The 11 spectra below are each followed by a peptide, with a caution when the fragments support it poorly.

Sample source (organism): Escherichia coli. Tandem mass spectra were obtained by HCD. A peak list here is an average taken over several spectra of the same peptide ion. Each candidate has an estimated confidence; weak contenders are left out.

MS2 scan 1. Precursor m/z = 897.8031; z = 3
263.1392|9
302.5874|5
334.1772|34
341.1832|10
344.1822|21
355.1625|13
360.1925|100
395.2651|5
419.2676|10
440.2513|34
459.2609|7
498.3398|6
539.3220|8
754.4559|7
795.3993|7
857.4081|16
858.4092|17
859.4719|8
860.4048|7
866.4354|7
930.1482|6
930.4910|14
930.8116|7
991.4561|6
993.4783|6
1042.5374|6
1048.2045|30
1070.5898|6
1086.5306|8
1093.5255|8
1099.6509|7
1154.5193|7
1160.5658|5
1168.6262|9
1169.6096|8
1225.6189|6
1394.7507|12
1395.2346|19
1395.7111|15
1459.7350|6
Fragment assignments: y7-H2O 754.46, b15-H2O²⁺ 858.41, y8 859.47, y21²⁺ 1168.63, y22²⁺ 1225.62
Peptide: QLNPEHTVRESIEEAVSEVVNALK, low

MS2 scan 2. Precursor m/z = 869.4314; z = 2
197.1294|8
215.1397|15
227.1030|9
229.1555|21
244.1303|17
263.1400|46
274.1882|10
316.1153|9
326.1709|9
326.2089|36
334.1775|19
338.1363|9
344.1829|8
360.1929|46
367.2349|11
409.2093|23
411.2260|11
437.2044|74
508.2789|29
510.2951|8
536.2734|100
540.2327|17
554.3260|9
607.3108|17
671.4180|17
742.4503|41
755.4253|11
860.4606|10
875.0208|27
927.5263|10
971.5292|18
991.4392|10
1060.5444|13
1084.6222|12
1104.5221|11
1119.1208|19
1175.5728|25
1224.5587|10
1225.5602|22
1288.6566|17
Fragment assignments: y6-H2O 755.43, y7 860.46, y8-H2O 971.53, y9 1060.54, y10 1175.57, y11 1288.66
Peptide: PTNHLDAESVAWLER, high
Molecular formula: C76H116N22O25 | Residues the ladder does not order: P1-H4, A7-E8, S9-R15

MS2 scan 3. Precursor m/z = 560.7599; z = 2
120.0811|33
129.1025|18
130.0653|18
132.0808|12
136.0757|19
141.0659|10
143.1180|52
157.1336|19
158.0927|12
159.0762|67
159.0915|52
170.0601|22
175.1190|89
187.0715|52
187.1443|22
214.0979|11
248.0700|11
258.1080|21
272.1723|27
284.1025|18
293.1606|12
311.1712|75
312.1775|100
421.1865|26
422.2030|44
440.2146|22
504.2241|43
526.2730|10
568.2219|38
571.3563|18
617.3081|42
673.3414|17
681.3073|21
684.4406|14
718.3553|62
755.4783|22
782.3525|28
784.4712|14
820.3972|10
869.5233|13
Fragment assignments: a2 141.07, y1-NH3 158.09, y1 175.12, y3 421.19, b5-H2O 422.20, b5 440.21, y4-CH4SO 504.22, y4 568.22, y5-CH4SO 617.31, y5 681.31, y6-CH4SO 718.36, y6 782.35
Peptide: Q(pyro)GGITLM(ox)MDR, high; else Q(pyro)GGITLMM(ox)DR, very low
Same sequence; the site is what is uncertain.
Molecular formula: C45H77N13O16S2 | Residues the ladder does not order: Q1-I4, M8-D9

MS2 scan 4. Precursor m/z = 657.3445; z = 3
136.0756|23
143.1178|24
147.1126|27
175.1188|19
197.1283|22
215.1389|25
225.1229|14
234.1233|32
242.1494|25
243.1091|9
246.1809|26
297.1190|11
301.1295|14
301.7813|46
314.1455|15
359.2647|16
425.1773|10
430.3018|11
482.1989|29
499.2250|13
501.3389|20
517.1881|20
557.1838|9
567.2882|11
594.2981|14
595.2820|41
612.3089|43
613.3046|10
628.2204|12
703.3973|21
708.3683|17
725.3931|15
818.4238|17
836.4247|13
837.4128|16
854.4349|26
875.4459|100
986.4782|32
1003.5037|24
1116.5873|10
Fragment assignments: y1 147.11, internal LQ 242.15, b2 243.11, y2 246.18, b3-NH3 297.12, b3 314.15, y3 359.26, b4-NH3 425.18, y4 430.30, b5-NH3 482.20, b5 499.23, y5 501.34, b6-H2O 594.30, b6-NH3 595.28, b6 612.31, b6+i 613.30, y7 703.40, b7-NH3 708.37, b7 725.39, y8 818.42, b8-H2O 836.42, b8-NH3 837.41, b8 854.43, y9 875.45, y10-NH3 986.48, y10 1003.50, y11 1116.59
Peptide: QNAQGIIELQGDSDAAIVK, very high
Molecular formula: C83H140N24O31 | Residues the ladder does not order: Q1-N2, Q4-G5, S13-D14

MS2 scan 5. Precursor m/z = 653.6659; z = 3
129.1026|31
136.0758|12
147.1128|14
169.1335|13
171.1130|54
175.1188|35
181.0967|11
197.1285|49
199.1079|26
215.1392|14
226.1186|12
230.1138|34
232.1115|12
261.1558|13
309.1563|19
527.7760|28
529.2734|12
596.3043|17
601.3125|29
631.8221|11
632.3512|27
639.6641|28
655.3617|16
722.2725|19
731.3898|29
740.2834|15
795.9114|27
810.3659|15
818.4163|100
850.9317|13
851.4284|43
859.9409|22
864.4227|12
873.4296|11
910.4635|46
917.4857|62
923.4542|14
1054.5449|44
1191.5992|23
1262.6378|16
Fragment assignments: y1 175.12, internal TQ 230.11, y9²⁺ 527.78, y10²⁺ 596.30, y11²⁺ 631.82, y5 632.35, y13²⁺ 731.39, y14²⁺ 795.91, y7 818.42, y15-H2O²⁺ 850.93, y15-NH3²⁺ 851.43, y15²⁺ 859.94, y16²⁺ 910.46, y8 917.49, y9 1054.54, y10 1191.60, y11 1262.64
Peptide: (ac)-PTQEAKAHHVGEWASLR, high; else PTQEAK(ac)AHHVGEWASLR, very low
Same sequence; the site is what is uncertain.
Molecular formula: C86H131N27O26 | Residues the ladder does not order: A5-K6, G11-E12, W13-L16

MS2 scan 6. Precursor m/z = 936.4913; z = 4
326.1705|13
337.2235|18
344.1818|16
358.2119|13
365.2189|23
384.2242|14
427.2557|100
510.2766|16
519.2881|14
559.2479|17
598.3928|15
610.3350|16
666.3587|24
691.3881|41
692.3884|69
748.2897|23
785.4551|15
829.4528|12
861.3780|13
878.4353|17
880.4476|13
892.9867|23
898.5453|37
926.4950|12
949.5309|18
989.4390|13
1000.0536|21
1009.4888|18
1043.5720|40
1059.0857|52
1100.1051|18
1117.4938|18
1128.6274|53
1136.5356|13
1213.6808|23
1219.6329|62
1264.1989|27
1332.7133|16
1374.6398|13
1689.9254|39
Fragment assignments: y8²⁺ 427.26, b8 748.29, b9 861.38, y16²⁺ 892.99, y17²⁺ 949.53, b10 989.44, y18²⁺ 1000.05, y19²⁺ 1043.57, y20²⁺ 1100.11, b11 1117.49, y21²⁺ 1128.63, y23²⁺ 1213.68, y24²⁺ 1264.20, b14 1374.64
Peptide: QSGMTAGDLQQVTGIGLSTLQNYEAGLRQPSIPAIK, high
Molecular formula: C161H268N46O54S | Residues the ladder does not order: Q1-D8, Q21-R28, Q29-K36

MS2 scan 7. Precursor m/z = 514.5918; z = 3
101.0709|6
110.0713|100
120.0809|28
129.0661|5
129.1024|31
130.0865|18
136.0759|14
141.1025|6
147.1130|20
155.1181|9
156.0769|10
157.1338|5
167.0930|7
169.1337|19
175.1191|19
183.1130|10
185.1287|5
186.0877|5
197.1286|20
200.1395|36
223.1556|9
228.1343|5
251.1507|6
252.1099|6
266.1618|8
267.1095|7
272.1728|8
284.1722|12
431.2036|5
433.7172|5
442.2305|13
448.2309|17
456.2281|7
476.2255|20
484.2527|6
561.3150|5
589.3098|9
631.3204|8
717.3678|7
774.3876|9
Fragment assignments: Q immonium 101.07, H immonium 110.07, F immonium 120.08, y1-H2O 129.10, y1-NH3 130.09, y1 147.11, internal QG 186.09, a2 197.13, internal IN-CO 200.14, internal HL-CO 223.16, internal IN 228.13, internal HL 251.15, internal NH 252.11, y2-H2O 266.16, internal EH 267.11, y2 284.17, a4 448.23, b8²⁺ 456.23, b4 476.23, y4 484.25, a5 561.32, b5 589.31, y5 631.32, b6 717.37, b7 774.39
Peptide: Q(pyro)INHLQGHFAEHK, very high
Molecular formula: C69H100N22O19 | Residues the ladder does not order: Q1-H4, A10-E11

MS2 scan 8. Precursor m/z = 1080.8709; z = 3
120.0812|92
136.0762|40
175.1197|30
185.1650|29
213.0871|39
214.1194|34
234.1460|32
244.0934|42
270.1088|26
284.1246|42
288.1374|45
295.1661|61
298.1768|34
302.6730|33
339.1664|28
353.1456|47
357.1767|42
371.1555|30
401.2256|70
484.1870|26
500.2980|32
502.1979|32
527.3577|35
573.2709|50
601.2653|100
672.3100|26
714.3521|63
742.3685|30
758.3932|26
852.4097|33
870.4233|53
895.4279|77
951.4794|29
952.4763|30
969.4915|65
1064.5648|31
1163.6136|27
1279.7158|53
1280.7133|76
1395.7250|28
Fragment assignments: F immonium 120.08, Y immonium 136.08, internal GGV 214.12, b2 244.09, y2 295.17, internal PSL 298.18, b3-H2O 339.17, b3 357.18, b8 742.37, b9-H2O 852.41, b9 870.42, b10-H2O 951.48, b10-NH3 952.48, b10 969.49, b11-H2O 1064.56
Peptide: QDLATGGVQVLSSTFLDETPSLAPNGTM(ox)VIY, low

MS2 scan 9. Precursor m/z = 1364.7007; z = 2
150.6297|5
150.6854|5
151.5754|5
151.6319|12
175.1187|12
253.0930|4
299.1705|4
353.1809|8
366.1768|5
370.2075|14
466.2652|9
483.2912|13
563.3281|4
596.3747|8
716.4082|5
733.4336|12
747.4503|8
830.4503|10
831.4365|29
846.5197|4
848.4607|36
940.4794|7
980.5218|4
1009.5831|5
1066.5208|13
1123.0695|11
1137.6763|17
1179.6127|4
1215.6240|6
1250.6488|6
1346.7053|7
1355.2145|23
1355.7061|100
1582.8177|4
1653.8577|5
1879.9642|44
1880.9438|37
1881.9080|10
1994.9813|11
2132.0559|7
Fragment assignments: y1 175.12, internal HD 253.09, b3 299.17, b4-NH3 353.18, internal LHD 366.18, b4 370.21, b5-NH3 466.27, b5 483.29, y4 563.33, b6 596.37, b7-NH3 716.41, b7 733.43, y6 747.45, b8-H2O 830.45, b8-NH3 831.44, y7 846.52, b8 848.46, y8 1009.58, y9 1137.68, y21²⁺ 1215.62, y16 1880.94
Peptide: QVAAILHDPEASEN(deam)DKYVALQFLR, very high
Molecular formula: C122H190N32O39 | Residues the ladder does not order: Q1-A3, P9-D15, A19-L20, Q21-L23

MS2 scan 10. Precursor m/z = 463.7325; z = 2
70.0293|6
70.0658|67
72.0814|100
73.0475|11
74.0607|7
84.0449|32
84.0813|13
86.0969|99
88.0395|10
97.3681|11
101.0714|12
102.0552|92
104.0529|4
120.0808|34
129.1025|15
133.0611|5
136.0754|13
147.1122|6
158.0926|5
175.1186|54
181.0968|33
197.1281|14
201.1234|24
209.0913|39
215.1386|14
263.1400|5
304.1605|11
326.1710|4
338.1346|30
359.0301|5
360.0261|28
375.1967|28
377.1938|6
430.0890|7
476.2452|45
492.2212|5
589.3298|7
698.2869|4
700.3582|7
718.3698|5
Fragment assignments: P immonium 70.07, T immonium 74.06, a1 84.04, L/I immonium 86.10, E immonium 102.06, y1-NH3 158.09, y1 175.12, a2 181.10, internal LT-H2O 197.13, b2 209.09, internal LT 215.14, y2 304.16, b3 338.13, y3 375.20, y4 476.25, y5 589.33, y6-H2O 700.36, y6 718.37
Peptide: Q(pyro)PELTAER, very high
Molecular formula: C39H63N11O15 | Residues the ladder does not order: Q1-P2

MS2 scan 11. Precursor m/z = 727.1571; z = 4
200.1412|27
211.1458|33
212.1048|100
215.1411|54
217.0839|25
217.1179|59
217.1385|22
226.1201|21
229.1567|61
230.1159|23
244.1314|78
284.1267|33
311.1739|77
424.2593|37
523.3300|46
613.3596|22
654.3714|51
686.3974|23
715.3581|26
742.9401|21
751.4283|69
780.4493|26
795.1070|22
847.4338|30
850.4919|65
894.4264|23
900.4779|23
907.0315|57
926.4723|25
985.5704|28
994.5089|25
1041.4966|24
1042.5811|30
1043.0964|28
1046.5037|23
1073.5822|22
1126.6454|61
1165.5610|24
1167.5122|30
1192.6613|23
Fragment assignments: y2-H2O 200.14, b2 212.10, internal DK 244.13, internal PAD 284.13, b3 311.17, b4 424.26, b5 523.33, b6 654.37, y12²⁺ 686.40, y13²⁺ 742.94, b7 751.43, y22³⁺ 795.11, y15²⁺ 850.49, y16²⁺ 907.03, b10 994.51, y19²⁺ 1042.58, y19²⁺+i 1043.10, y9 1073.58, y21²⁺ 1126.65
Peptide: PNVLVMPADGVISQLGKIEEDKILQAK, very high
Molecular formula: C129H221N33O40S | Residues the ladder does not order: P1-N2, D9-G10, S13-Q14, G16-I18, E19-K27